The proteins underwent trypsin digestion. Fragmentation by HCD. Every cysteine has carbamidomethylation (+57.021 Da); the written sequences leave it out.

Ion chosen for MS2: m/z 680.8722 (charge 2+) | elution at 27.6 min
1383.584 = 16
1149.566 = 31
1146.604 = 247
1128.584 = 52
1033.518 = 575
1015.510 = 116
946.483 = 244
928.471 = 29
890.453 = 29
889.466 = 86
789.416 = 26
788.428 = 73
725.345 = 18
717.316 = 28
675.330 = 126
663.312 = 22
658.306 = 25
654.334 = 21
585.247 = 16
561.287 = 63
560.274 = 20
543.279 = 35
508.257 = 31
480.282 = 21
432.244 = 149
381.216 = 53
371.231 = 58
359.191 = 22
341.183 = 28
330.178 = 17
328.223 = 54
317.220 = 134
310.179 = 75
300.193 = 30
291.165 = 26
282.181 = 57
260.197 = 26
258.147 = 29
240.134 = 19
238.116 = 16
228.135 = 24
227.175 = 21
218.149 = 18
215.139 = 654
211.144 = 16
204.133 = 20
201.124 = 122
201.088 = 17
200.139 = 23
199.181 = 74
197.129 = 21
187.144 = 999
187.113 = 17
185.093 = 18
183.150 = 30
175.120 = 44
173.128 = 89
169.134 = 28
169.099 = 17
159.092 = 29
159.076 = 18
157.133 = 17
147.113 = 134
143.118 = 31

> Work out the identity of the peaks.
y1 (147.113), y2 (260.197), y3 (317.220), y4 (432.244), y5 (561.287), y6 (675.330), y8 (889.466), y9 (946.483), y10 (1033.518), y11 (1146.604), b2 (215.139), b3 (328.223), y3-NH3 (300.193), y5-H2O (543.279), y6-NH3 (658.306), y9-H2O (928.471), y10-H2O (1015.510), y10-H2O 2+ (508.257), y11-H2O (1128.584), b2-H2O (197.129), a2 (187.144), GT internal (159.076), IS-CO internal (173.128), LI-CO internal (199.181), LN-CO internal (200.139), IS internal (201.124), LI internal (227.175), LN internal (228.135), ISG-H2O internal (240.134), ISG internal (258.147), ISGT internal (359.191), LISG internal (371.231)

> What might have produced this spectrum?
- TLISGTLNEN(deam)GIK | almost certain, 99%